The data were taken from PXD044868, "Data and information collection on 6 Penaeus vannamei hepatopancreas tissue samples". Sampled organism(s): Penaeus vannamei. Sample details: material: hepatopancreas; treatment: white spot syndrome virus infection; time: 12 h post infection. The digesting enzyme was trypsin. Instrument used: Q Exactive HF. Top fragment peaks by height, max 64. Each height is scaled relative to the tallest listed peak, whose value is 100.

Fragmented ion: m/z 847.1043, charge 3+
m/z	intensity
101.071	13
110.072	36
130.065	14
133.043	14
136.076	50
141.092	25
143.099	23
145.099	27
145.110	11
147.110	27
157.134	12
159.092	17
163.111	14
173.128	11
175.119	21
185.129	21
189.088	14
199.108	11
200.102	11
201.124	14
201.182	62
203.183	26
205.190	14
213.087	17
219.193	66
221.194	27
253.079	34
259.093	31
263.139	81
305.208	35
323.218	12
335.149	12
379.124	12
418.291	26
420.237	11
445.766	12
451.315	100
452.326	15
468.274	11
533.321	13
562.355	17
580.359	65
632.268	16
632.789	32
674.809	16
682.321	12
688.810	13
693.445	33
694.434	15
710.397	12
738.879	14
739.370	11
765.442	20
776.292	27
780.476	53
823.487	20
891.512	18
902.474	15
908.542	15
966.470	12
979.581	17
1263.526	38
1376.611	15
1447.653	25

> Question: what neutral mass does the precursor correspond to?
2538.291 Da, where the mass equals 3 times (m/z − 1.00728).

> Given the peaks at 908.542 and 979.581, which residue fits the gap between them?
It works out to 71.039, which fits alanine (A) (residue mass 71.037).

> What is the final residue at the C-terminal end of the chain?
Lysine, i.e. K.

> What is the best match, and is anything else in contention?
TSIDAFDHFDNIALAQSLEK(itraq8), 0.99

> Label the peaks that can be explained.
immonium Q (101.071), immonium H (110.072), b2 (189.088), y5-H2O^2 (445.766), y1 (451.315), y2-H2O (562.355), y2 (580.359), b11^2 (632.268), b12^2 (688.810), y3 (693.445), y4 (780.476), y5-NH3 (891.512), y5 (908.542), y6 (979.581), b11 (1263.526), b12 (1376.611), b13 (1447.653)